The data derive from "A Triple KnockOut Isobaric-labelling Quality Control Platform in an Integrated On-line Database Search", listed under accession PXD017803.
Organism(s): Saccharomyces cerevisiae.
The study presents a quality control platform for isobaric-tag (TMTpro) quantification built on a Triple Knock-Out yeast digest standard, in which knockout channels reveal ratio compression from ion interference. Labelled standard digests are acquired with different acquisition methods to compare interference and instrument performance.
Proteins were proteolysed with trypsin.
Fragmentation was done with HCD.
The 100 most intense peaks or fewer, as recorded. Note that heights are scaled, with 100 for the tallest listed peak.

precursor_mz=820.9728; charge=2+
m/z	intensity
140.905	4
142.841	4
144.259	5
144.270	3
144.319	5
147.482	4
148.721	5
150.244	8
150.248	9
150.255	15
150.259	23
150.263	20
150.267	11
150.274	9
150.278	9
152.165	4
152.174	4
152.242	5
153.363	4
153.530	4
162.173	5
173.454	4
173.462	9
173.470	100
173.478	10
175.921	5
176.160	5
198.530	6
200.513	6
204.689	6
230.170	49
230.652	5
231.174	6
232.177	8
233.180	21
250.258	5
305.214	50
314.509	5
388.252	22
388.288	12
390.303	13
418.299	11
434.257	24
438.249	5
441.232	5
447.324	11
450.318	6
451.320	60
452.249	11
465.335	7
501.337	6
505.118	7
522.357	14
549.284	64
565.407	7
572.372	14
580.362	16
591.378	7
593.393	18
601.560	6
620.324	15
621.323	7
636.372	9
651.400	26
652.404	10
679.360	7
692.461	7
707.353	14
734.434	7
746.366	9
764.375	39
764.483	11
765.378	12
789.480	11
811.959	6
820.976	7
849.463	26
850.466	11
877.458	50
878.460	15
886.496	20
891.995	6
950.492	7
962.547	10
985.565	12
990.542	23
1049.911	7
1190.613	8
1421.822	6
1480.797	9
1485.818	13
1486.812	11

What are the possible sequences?
[+304.2054]-EDASGLLAEK[+304.2054] (0.99)

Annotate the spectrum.
305.214 whole tag, 434.257 b1, 451.320 y1, 549.284 b2, 580.362 y2, 620.324 b3, 621.323 b3 M+1, 651.400 y3, 652.404 y3 M+1, 679.360 a4, 707.353 b4, 746.366 b5-18, 764.375 b5, 764.483 y4, 765.378 b5 M+1, 811.959 precursor-18^2, 820.976 precursor^2, 849.463 a6, 850.466 a6 M+1, 877.458 b6, 878.460 b6 M+1, 962.547 a7, 990.542 b7, 1190.613 b9

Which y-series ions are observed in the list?
y1, y2, y3 and y4.

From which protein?
Serine--tRNA ligase, cytoplasmic (SES1, P07284), residues 71 to 80.

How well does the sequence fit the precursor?
By calculation the m/z is 820.9694, which means an error of +4.2 ppm.

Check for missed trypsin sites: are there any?
None were missed.